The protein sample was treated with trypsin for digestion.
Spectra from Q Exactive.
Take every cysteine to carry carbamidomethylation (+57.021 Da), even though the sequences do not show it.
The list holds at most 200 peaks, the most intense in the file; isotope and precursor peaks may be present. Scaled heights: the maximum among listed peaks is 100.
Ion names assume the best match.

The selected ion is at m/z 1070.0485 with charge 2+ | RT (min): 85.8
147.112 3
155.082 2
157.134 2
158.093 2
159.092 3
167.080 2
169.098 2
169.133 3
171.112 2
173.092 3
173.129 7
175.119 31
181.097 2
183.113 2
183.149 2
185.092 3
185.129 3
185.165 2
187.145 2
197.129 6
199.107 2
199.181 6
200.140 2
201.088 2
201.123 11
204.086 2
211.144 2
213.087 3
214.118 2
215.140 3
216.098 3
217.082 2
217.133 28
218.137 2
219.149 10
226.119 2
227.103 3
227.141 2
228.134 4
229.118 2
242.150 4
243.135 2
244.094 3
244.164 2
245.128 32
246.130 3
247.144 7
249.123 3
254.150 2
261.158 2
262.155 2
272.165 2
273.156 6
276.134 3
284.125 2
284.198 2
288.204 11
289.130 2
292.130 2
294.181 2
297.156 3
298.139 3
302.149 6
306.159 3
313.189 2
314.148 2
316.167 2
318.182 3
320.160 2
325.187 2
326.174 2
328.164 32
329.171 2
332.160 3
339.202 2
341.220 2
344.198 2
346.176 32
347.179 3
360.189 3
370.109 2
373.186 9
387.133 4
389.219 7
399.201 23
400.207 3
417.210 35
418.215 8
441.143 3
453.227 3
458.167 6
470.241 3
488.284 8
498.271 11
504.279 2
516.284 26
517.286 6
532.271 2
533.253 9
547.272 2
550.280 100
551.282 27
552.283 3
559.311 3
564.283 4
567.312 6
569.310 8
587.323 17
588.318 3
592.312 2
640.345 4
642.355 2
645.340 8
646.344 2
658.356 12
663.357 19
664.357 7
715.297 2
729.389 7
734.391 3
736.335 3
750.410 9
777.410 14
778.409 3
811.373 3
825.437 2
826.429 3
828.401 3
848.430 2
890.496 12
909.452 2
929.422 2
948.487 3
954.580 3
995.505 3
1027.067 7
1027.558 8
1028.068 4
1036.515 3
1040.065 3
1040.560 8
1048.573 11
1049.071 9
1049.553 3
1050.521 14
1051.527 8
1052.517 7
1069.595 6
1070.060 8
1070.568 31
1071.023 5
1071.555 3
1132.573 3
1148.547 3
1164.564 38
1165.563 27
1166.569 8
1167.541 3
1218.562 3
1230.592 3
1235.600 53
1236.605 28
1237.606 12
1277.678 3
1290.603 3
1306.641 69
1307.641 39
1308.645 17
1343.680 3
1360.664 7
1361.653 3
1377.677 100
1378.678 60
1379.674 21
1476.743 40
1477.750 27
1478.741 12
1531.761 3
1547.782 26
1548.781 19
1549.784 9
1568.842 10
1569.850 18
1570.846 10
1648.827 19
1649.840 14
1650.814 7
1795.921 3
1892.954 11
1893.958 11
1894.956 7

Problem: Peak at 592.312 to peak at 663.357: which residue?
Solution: For a gap of 71.045, the match is alanine (A), with residue mass 71.037.

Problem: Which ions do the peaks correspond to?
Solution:
175.119 → y1 +R
306.159 → y2 +M
453.227 → y3 +F
550.280 → y4 +P
777.410 → y6 +NI
890.496 → y7 +I
1050.521 → y8 +C
1164.564 → y9 +N
1235.600 → y10 +A
1306.641 → y11 +A
1377.677 → y12 +A
1547.782 → y14 +AV
1648.827 → y15 +T
1892.954 → y17 +PF
247.144 → b2 +FV
344.198 → b3 +P
592.312 → b5 +FT
663.357 → b6 +A
1476.743 → b14
158.093 → y1-NH3
289.130 → y2-NH3
532.271 → y4-H2O
533.253 → y4-NH3
1360.664 → y12-NH3
645.340 → b6-H2O
219.149 → a2
155.082 → int(TA-H2O)
169.133 → int(VP-CO)
171.112 → int(AV)
173.092 → int(TA)
183.149 → int(IP-CO)
197.129 → int(VP)
200.140 → int(IN-CO)
211.144 → int(IP)
214.118 → int(AAA)
217.133 → int(PF-CO)
228.134 → int(IN)
242.150 → int(AVA)
245.128 → int(PF)
249.123 → int(FT)
302.149 → int(FTA-H2O)
313.189 → int(AVAA)
320.160 → int(FTA)
325.187 → int(NIP)
328.164 → int(PFT-H2O)
341.220 → int(INI)
346.176 → int(PFT)
417.210 → int(PFTA)
516.284 → int(PFTAV)
218.137 → int(PF-CO) isotope
246.130 → int(PF) isotope
329.171 → int(PFT-H2O) isotope
347.179 → int(PFT) isotope
418.215 → int(PFTA) isotope
517.286 → int(PFTAV) isotope
551.282 → y4 isotope
552.283 → y4 2nd isotope
646.344 → b6-H2O isotope
664.357 → b6 isotope
778.409 → y6 isotope
1051.527 → y8 isotope
1165.563 → y9 isotope
1166.569 → y9 2nd isotope
1236.605 → y10 isotope
1237.606 → y10 2nd isotope
1307.641 → y11 isotope
1308.645 → y11 2nd isotope
1378.678 → y12 isotope
1379.674 → y12 2nd isotope
1477.750 → b14 isotope
1478.741 → b14 2nd isotope
1548.781 → y14 isotope
1549.784 → y14 2nd isotope
1649.840 → y15 isotope
1893.958 → y17 isotope
1894.956 → y17 2nd isotope

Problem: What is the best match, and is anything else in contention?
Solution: FVPFTAVAAANCINIPFMR
Certainty: 0.99

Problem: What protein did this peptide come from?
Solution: Sideroflexin-1 (DPMN_168174, A0A9D4IVP2), residues 8 to 26.

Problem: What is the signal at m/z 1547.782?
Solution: The m/z 1547.782 peak is y14, meaning the last 14 residues (AVAAANCINIPFMR), charge 1+.

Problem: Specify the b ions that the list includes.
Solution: b2, b3, b5, b6 and b14.